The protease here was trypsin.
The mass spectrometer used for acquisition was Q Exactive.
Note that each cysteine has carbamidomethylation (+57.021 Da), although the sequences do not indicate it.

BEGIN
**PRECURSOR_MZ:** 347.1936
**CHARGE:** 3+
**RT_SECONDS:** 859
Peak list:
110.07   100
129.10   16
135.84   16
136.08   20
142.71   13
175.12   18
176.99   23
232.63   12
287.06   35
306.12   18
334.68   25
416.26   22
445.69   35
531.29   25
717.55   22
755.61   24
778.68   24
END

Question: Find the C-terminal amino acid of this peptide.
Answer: Residue: arginine (R).

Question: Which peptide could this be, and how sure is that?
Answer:
- KATAHDLQR (confident)

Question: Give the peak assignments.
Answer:
- imm(H), 110.07
- y1, 175.12
- y5++, 334.68
- y3, 416.26
- y4, 531.29